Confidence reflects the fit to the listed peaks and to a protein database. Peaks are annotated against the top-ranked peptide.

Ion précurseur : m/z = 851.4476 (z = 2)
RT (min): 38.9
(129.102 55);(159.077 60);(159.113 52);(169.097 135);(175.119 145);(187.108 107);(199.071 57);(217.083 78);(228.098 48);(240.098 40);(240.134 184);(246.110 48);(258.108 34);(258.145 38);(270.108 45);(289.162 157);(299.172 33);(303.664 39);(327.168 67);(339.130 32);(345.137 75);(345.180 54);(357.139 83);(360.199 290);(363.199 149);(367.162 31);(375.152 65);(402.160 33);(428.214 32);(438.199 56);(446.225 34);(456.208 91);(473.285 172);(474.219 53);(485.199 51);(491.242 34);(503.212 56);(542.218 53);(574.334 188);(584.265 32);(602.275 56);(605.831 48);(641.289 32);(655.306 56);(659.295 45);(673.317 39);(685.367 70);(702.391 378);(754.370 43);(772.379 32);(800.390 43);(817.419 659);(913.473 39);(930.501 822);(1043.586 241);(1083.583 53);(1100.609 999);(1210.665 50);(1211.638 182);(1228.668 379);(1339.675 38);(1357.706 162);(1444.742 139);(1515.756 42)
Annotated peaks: 175.119: y1 +R, 289.162: y2 +N, 360.199: y3 +A, 473.285: y4 +L, 574.334: y5 +T, 702.391: y6 +Q, 817.419: y7 +D, 930.501: y8 +L, 1043.586: y9 +L, 1100.609: y10 +G, 1228.668: y11 +Q, 1357.706: y12 +E, 1444.742: y13 +S, 187.108: b2 +VS, 258.145: b3 +A, 345.180: b4 +S, 474.219: b5 +E, 602.275: b6 +Q, 659.295: b7 +G, 772.379: b8 +L, 685.367: y6-NH3, 800.390: y7-NH3, 913.473: y8-NH3, 1083.583: y10-NH3, 1210.665: y11-H2O, 1211.638: y11-NH3, 605.831: y11-H2O++, 169.097: b2-H2O, 240.134: b3-H2O, 327.168: b4-H2O, 456.208: b5-H2O, 584.265: b6-H2O, 641.289: b7-H2O, 754.370: b8-H2O, 159.113: a2, 446.225: a5, 159.077: SA internal, 199.071: SE-H2O internal, 217.083: SE internal, 228.098: SAS-H2O internal, 240.098: EQ-H2O internal, 246.110: SAS internal, 258.108: EQ internal, 299.172: QGL internal, 375.152: SASE internal, 402.160: SEQG internal, 428.214: EQGL internal
Candidates:
- VSASEQGLLDQTLANR, probability 99%
Precursor mass error: +6.6 ppm
Explained intensity: 88%
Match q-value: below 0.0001
Stretches of unproven order: V1-S2

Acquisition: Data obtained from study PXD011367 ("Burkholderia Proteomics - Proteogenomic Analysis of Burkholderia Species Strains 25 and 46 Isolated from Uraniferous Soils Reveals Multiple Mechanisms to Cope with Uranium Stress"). Origin (species): Burkholderia sp. H5.7(2011). Two Burkholderia strains isolated from uranium-contaminated soil were grown in microcosms with or without uranyl nitrate to study how they cope with uranium stress. Cell proteomes from treated and untreated cultures at day 1, the time of maximum uranium depletion, were compared by label-free shotgun proteomics alongside genome sequencing. The sample: strain: SRS-46; genome: SAMN08567954; material: cells; treatment: uranyl nitrate; dose: 1000 µM uranium; time: 1 day; medium: 4 M medium with 0.04% yeast extract. The proteins had been digested by trypsin. These spectra were measured on Q Exactive.